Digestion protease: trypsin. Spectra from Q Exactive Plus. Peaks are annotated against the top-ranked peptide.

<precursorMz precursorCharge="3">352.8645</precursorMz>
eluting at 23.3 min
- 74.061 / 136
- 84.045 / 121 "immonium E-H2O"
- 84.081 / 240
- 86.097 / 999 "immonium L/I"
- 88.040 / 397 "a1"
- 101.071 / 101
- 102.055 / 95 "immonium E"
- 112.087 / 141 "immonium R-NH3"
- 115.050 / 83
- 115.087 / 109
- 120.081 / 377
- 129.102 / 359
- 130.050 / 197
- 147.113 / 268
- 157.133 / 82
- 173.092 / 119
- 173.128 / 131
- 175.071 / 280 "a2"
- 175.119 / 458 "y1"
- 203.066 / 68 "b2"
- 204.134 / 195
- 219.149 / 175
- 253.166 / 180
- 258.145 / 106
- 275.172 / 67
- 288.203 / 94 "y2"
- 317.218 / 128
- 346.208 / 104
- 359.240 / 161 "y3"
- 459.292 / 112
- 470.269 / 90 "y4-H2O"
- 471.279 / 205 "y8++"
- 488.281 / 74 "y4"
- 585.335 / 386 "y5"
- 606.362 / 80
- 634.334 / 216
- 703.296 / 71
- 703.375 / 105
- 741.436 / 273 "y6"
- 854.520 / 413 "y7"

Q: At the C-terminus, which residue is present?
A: Arginine, symbol R.

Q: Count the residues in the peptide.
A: Residues: 9.

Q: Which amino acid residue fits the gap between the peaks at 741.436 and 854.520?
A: The observed gap, 113.084, agrees with the residue mass of leucine or isoleucine (L/I), 113.084.

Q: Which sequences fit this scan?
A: DSLRPEALR
Confidence: almost certain, 99%